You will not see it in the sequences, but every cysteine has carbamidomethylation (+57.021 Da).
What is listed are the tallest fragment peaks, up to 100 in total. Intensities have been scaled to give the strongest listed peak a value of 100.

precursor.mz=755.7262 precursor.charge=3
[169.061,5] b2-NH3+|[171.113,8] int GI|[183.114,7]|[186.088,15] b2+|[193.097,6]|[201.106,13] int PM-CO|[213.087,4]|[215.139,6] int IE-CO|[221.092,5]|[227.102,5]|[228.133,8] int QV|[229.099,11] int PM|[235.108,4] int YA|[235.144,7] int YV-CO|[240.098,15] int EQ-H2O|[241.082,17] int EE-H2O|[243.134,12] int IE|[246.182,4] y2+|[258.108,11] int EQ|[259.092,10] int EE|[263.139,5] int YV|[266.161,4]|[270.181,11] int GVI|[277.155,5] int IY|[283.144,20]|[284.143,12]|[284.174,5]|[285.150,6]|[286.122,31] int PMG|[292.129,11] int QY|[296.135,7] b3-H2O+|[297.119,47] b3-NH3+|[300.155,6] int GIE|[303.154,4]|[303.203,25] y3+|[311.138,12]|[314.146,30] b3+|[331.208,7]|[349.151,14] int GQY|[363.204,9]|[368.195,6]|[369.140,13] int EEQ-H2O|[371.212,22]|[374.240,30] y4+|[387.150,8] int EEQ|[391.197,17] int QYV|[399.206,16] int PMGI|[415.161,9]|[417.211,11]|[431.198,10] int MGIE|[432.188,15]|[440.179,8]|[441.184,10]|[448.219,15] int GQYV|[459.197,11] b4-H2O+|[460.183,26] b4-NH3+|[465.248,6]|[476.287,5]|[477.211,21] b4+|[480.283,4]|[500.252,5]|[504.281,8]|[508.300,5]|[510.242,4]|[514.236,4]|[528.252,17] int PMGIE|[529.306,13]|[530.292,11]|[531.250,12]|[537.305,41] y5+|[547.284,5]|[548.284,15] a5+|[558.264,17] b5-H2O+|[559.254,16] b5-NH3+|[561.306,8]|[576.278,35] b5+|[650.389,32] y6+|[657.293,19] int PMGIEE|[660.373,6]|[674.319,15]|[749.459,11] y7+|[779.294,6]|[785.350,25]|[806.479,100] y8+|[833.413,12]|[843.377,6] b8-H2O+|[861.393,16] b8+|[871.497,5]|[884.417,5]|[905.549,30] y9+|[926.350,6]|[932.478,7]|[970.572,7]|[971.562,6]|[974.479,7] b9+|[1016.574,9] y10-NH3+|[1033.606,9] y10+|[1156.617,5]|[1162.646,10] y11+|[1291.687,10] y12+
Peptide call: QGQYVPMGIEEQVGVIYAGVK
Confidence: confident
Alternative assignments: nothing close
Mods: none | Calculated monoisotopic mass: 2264.1511 Da | Error: +2.5 ppm | Intensity explained: 70% | Bonds covered: 16 of 20 | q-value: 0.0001 | Source protein: ATP synthase subunit alpha, mitochondrial (atp-1, Q9XXK1) | Position in protein: 458-478

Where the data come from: Organisms in this study: Caenorhabditis elegans and Homo sapiens. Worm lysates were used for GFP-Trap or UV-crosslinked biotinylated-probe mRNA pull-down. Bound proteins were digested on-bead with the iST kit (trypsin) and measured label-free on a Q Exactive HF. The protease here was trypsin. Tandem mass spectra were obtained on Q Exactive HF by means of HCD fragmentation.